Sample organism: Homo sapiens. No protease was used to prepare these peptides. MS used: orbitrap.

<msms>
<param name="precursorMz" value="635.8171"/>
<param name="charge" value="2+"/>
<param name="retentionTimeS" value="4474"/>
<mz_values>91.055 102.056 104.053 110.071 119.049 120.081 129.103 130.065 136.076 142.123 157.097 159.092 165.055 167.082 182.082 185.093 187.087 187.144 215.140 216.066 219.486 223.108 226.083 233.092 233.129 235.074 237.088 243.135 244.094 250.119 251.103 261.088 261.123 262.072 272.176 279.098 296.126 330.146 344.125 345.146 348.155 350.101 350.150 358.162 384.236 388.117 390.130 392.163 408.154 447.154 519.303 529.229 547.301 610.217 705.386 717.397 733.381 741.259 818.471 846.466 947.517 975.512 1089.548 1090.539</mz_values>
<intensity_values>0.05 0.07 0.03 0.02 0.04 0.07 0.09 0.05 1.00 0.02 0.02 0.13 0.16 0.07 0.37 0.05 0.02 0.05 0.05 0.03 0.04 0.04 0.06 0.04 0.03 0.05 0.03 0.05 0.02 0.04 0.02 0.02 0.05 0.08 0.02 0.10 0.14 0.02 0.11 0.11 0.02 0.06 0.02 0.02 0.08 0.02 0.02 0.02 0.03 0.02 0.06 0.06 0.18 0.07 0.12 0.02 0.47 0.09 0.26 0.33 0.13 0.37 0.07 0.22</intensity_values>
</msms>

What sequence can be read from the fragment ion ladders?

The precursor ion at m/z 635.8171 carries charge 2+, so its neutral mass is 1269.620 Da.

b ladder from the N-terminus, baseline proton = 1.007:
b(n) 384.236: +383.229 = a gap (residues unknown)
b(n) 547.301: +163.065 = Y
b(n) 733.381: +186.080 = W
b(n) 846.466: +113.085 = L/I
b(n) 975.512: +129.046 = E
b(n) 1089.548: +114.036 = N
From the final b ion to the whole peptide (MH+ minus water): 163.07 = Y

Putting the steps together: [383.229 Da]YWLENY. This is not a full sequence. Read L as L or I.

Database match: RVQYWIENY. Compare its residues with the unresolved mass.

383.229: RVQ, 383.228 by calculation
Peptide mass: 1269.614 Da (calculated).

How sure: 99%
Fragment assignments:
m/z 182.082: y1
m/z 296.126: y2
m/z 384.236: b3
m/z 547.301: b4
m/z 733.381: b5
m/z 846.466: b6
m/z 975.512: b7
m/z 1089.548: b8
m/z 279.098: y2-NH3
m/z 519.303: a4
m/z 705.386: a5
m/z 818.471: a6
m/z 947.517: a7
m/z 215.140: int IE-CO
m/z 226.083: int EN-H2O
m/z 243.135: int IE
m/z 244.094: int EN
m/z 350.150: int YW
m/z 102.056: imm. E
m/z 136.076: imm. Y
m/z 159.092: imm. W
Likely co-fragmented peptide: M[+15.9949]SDPYMPSYY [z=2] - b2 235.074, y2 345.146, b3 350.101, b4 447.154, y4 529.229, b5 610.217, b6 741.259